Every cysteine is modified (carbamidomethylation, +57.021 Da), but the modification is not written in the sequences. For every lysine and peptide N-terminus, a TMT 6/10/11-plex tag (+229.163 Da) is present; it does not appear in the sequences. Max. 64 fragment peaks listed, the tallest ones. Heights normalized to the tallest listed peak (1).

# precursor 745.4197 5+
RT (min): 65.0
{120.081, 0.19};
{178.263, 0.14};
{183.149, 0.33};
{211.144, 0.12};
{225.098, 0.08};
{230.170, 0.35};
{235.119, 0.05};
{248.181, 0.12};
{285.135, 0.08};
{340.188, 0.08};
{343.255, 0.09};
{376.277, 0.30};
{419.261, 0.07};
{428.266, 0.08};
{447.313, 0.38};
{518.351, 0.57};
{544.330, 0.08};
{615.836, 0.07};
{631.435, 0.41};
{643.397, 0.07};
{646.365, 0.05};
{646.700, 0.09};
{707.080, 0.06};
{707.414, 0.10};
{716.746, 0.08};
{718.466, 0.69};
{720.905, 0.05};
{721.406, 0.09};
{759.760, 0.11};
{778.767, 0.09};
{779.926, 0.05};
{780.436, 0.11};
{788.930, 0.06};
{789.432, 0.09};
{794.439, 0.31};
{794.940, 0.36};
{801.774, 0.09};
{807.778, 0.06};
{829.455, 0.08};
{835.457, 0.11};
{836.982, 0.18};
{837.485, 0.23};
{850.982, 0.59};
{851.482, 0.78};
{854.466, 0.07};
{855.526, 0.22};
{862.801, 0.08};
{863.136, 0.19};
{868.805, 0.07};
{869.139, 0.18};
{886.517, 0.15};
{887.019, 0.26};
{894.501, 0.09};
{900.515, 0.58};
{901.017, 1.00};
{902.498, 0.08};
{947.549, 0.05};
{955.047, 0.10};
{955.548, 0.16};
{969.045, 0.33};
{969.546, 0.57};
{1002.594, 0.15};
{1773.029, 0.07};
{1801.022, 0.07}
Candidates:
1) LNSVQSSERPLFLVHPIEGSTTVFHSLAAK, probability 0.99
Mods: only the fixed ones
Monoisotopic mass: 3722.0561 Da
Explained intensity: 75%
Bond coverage: 17 of 29
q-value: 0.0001
Species: Cricetulus griseus
Measured neutral mass: 3722.062 Da
Order taken from the database: N2-S3, Q5-R9, P10-L11, P16-I17, E18-V23
Assigned peaks: 120.081 -> imm F; 183.149 -> int PL-CO; 211.144 -> int PL; 225.098 -> int HS; 230.170 -> intact tag; 235.119 -> int HP; 285.135 -> int FH; 340.188 -> int PIE; 343.255 -> b1; 376.277 -> y1; 419.261 -> y6-H2O++; 428.266 -> y6++; 447.313 -> y2; 518.351 -> y3; 544.330 -> b3; 615.836 -> b9++; 631.435 -> y4; 643.397 -> b4; 646.365 -> b15+++; 646.700 -> b15+++ isotope; 718.466 -> y5; 720.905 -> b11++; 721.406 -> b11++ isotope; 779.926 -> y13-H2O++; 788.930 -> y13++; 789.432 -> y13++ isotope; 794.439 -> b12++; 794.940 -> b12++ isotope; 850.982 -> b13++; 851.482 -> b13++ isotope; 855.526 -> y6; 900.515 -> b14++; 901.017 -> b14++ isotope; 969.045 -> b15++; 969.546 -> b15++ isotope; 1002.594 -> y7

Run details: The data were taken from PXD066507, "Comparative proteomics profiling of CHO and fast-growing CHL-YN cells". In terms of species, the sample is from Cricetulus griseus. Experimental condition: tmt channels: CHO-K1-IgG cells, CHL-YN-IgG cells, lung tissue (triplicates); fraction: 24. Digestion enzyme: trypsin. Spectra from Orbitrap Fusion Lumos, fragmentation method HCD.